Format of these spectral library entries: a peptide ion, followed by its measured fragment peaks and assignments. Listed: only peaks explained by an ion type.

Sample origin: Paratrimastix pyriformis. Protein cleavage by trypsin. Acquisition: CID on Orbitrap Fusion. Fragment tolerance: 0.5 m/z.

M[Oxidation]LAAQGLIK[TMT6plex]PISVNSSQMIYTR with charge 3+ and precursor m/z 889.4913
261.09/10.4 <b2>,
332.16/18.3 <b3>,
531.27/23.1 <b5>,
586.40/79.9 <b9²⁺>,
701.34/11.2 <b7>,
748.34/9.9 <y13²⁺>,
775.58/9.4 <b13-H2O²⁺>,
796.44/10.4 <b8-H2O>,
814.49/38.0 <b8>,
840.49/10.4 <y21³⁺>,
898.51/14.4 <y7>,
927.09/76.6 <y14²⁺>,
928.85/10.3 <b16²⁺>,
983.69/55.4 <y15²⁺>,
985.54/21.5 <y8>,
1040.21/12.8 <y16²⁺>,
1068.83/75.9 <y17²⁺>,
1099.45/21.1 <y9>,
1100.58/8.0 <y9 M+1>,
1114.76/19.3 <b19²⁺>,
1132.93/78.4 <y18²⁺>,
1168.46/61.1 <y19²⁺>,
1171.78/15.5 <b9>,
1196.24/8.6 <b20²⁺>,
1203.95/45.0 <y20²⁺>,
1285.77/16.2 <y11>,
1495.93/100.0 <y13>,
1496.89/25.7 <y13 M+1>
P(correct): 0.99

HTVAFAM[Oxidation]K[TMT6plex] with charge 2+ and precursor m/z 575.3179
239.21/9.6 <b2>,
338.18/2.5 <b3>,
376.38/7.8 <y1>,
409.17/5.5 <b4>,
523.31/5.3 <y2>,
566.39/100.0 <p-H2O²⁺>,
594.32/10.5 <y3>,
627.21/3.6 <b6>,
741.39/6.5 <y4>,
742.38/1.1 <y4 M+1>,
774.31/2.9 <b7>,
812.41/11.0 <y5>,
911.58/17.3 <y6>
P(correct): 0.99

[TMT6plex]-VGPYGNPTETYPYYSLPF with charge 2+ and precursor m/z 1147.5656
386.25/1.9 <b2>,
646.28/2.9 <b4>,
703.51/2.2 <b5>,
817.48/11.7 <b6>,
886.48/13.9 <y7>,
887.42/2.4 <y7 M+1>,
1015.52/4.2 <b8>,
1049.45/5.1 <y8>,
1245.62/11.7 <b10>,
1246.48/1.7 <b10 M+1>,
1408.81/100.0 <b11>,
1409.70/24.6 <b11 M+1>,
1668.80/5.0 <b13>,
1831.95/5.3 <b14>
P(correct): 0.99